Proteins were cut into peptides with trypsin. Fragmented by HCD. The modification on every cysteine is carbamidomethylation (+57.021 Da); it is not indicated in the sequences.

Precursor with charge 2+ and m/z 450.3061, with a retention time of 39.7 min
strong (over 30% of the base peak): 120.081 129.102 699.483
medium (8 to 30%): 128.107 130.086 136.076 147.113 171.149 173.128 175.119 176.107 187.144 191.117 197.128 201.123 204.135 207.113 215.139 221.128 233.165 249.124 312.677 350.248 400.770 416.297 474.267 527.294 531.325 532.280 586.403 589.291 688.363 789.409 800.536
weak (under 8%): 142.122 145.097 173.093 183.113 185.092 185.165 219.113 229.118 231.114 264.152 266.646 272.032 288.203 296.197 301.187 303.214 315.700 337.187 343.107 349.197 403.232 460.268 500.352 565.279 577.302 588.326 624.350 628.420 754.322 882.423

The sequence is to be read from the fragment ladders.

The precursor at m/z 450.3061, charge 2+, has a neutral mass of 898.598 Da.

y series, reading in from the C-terminus, initial value water plus a proton (19.018):
y1 147.113: +128.095 = K
y2 303.214: +156.101 = R
y3 416.297: +113.083 = L/I
y5 586.403: +170.106 = maybe A + V, or G + L/I; order not shown
y6 699.483: +113.080 = L/I
y7 800.536: +101.053 = T
MH+ minus the last y ion: 99.07 = V

Putting the steps together: VTL<gap 170.106>LRK. This is not a full sequence. Mass does not tell L from I, so L stands for either.

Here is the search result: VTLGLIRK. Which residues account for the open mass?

The gap of 170.106 is GL, calculated 170.106.
Whole peptide: calculated 898.596 Da, measured 898.598.

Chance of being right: 99%
Matched peaks: y1-18 129.102 | y6 699.483 | y5 586.403 | a2 173.128 | b2 201.123 | y1 147.113 | y3 416.297 | y1-17 130.086 | y7^2 400.770 | y6^2 350.248 | y7 800.536 | b2-18 183.113 | y2 303.214 | b3-18 296.197